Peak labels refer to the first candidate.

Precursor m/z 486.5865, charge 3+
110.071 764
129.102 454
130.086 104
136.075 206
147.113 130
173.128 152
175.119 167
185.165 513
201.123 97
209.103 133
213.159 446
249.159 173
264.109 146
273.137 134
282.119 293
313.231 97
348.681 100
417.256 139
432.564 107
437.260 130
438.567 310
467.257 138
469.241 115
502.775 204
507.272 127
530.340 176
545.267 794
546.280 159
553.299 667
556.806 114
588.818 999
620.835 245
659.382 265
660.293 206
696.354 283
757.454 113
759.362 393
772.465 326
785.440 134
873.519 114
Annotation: imm(H) 110.071 | y1 175.119 | b3-18 264.109 | b3 282.119 | y12^3 438.567 | y8^2 467.257 | y9^2 502.775 | y10^2 553.299 | y11^2 588.818 | y7-17 785.440
Candidates, best first:
1. SGHATAMGAFVRPR 90%
Modifications: none; Theoretical neutral mass: 1456.7358 Da; Precursor error: +1.3 ppm; Intensity explained: 37%; Protein: Succinate dehydrogenase assembly factor 1, mitochondrial (SDHAF1, A6NFY7); Location: 66-79; Protein's organism: Homo sapiens; Order taken from the database: S1-G2, M7-P13

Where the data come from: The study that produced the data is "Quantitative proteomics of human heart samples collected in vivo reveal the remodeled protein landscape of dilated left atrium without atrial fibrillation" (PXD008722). Taxon: Homo sapiens. Proteolytic enzyme: trypsin. Spectra were acquired by HCD fragmentation; the instrument was Q Exactive.